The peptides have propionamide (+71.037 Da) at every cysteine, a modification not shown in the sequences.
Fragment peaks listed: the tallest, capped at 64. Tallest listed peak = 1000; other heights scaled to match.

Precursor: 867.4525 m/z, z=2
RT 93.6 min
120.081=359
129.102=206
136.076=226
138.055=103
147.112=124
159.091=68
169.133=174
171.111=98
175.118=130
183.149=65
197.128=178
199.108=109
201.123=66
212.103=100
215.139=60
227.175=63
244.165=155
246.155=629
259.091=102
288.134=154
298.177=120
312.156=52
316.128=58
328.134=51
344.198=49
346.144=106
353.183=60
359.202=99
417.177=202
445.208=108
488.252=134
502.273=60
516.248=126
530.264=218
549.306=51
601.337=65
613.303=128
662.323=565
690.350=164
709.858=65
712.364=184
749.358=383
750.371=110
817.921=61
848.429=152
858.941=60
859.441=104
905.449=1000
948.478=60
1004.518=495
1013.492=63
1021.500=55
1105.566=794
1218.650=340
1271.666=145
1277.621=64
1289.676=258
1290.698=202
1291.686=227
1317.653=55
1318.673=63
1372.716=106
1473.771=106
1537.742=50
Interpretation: VPTM(+15.99)ALTVGVGTVMDAR
Chance of being right: 99%
PTMs: oxidation on M4
Precursor mass error: +3.0 ppm
Share of listed intensity explained: 63%
Backbone bonds with an ion: 12 of 16
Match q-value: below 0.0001
Observed mass: 1732.890 Da
Order not fixed by the main ion series: G11-D15
Assigned peaks: y9 905.45, y11 1105.57, y2 246.16, y10 1004.52, y7 749.36, y12 1218.65, y13 1289.68, PTM(+15.99)AL internal 530.26, PTM(+15.99)A internal 417.18, b7-H2O 712.36, b2 197.13, a2 169.13, y8 848.43, y13-H2O 1271.67, a5 488.25, y1 175.12, b5 516.25, b3 298.18, PT internal 199.11, b4 445.21, y14-CH4SO 1372.72, y15-CH4SO 1473.77, PTM(+15.99) internal 346.14, prec-NH3++ M+1 859.44, PT-CO internal 171.11, TV internal 201.12, y14-H2O++ 709.86, y16++ 817.92, prec-NH3++ 858.94, LT internal 215.14, PTM(+15.99)-H2O internal 328.13

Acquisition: The sample is from Homo sapiens. Conditions of this sample: material: brain tissue, Brodmann area 39; extract: sarkosyl-insoluble fraction; clinical group: corticobasal degeneration. Enzymatic digestion was performed using trypsin. Data were collected with HCD fragmentation on Q Exactive HF.